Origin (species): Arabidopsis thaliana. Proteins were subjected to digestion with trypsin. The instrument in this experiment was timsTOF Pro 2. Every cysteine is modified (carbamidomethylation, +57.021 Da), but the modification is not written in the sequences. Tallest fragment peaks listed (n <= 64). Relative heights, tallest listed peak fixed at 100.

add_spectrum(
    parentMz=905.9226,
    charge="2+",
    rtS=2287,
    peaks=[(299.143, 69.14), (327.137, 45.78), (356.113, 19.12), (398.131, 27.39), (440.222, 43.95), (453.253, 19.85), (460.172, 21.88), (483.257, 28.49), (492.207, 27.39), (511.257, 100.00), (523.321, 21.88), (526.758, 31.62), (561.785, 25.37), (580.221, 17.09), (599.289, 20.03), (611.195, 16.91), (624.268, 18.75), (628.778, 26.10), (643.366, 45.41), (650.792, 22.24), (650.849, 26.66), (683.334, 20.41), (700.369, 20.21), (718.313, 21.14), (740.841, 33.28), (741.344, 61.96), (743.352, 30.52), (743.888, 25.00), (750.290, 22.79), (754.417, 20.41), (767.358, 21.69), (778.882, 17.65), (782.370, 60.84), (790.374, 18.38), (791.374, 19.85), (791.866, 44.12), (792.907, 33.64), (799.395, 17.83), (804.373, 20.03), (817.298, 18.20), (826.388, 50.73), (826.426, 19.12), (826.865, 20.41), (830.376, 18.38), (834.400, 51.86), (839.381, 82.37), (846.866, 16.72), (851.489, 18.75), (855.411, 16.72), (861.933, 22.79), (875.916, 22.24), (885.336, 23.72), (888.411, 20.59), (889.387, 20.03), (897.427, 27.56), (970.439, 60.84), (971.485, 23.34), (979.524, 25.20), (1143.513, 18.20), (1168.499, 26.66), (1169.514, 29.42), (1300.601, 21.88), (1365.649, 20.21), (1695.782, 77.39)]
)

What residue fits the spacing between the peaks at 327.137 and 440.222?
The gap amounts to 113.085; the matching residue is leucine or isoleucine (L/I) at residue mass 113.084.

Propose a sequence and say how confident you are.
1) YYLAPKIEEEEDTNP, near certain, 99%

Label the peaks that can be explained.
| m/z | ion |
|---|---|
| 299.143 | a2 |
| 327.137 | b2 |
| 440.222 | b3 |
| 460.172 | int EDTN |
| 511.257 | b4 |
| 650.792 | y11^2 |
| 683.334 | b11^2 |
| 740.841 | b12^2 |
| 782.370 | b13-18^2 |
| 791.374 | b13^2 |
| 839.381 | b14-18^2 |
| 897.427 | precursor-17^2 |
| 1300.601 | y11 |
| 1365.649 | b11 |
| 1695.782 | b14 |